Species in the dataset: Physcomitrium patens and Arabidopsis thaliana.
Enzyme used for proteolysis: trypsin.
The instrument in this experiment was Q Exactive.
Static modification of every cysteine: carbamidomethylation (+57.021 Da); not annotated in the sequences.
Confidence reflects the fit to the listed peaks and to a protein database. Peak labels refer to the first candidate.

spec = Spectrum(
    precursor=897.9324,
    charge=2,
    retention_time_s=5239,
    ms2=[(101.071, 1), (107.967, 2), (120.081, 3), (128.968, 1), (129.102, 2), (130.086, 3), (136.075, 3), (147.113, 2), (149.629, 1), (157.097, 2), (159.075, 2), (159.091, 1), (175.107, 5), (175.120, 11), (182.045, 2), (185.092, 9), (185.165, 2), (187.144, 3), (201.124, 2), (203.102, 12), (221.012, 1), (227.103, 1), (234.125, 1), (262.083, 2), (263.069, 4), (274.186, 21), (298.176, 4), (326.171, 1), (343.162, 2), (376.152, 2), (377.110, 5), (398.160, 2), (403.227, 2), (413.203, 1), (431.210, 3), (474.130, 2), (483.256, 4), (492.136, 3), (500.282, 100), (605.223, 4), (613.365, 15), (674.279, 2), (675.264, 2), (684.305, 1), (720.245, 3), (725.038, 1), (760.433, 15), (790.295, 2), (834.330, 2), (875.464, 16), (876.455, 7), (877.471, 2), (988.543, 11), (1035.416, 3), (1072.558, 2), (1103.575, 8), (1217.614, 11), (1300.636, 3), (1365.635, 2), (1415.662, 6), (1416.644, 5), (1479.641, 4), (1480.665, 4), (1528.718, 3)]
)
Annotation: 120.081 F immonium, 175.107 a2, 175.120 y1, 185.092 b2-H2O, 203.102 b2, 227.103 int. PE, 262.083 int. M(ox)N, 263.069 int. DM(ox), 274.186 y2, 298.176 b3-H2O, 326.171 int. PEV, 343.162 int. NDL, 376.152 int. LDM(ox), 377.110 int. DM(ox)N, 403.227 y3, 413.203 b4-H2O, 431.210 b4, 483.256 y4-NH3, 492.136 int. DM(ox)ND, 500.282 y4, 613.365 y5, 674.279 b6-H2O, 675.264 b6-NH3, 760.433 y6, 790.295 b7-NH3, 875.464 y7, 988.543 y8, 1103.575 y9, 1217.614 y10
Putative peptide: TTLDM(ox)NDLDFIPEVR
ID confidence: almost certain, 99%
Modifications: oxidation on M5
Chemical formula: C77H123N19O28S
Calculated monoisotopic mass: 1793.8506 Da
Error: -0.2 ppm
Intensity explained: 76%
Backbone bonds with an ion: 12 of 14
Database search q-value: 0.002
Neutral mass: 1793.850 Da
Order not fixed by the main ion series: L3-D4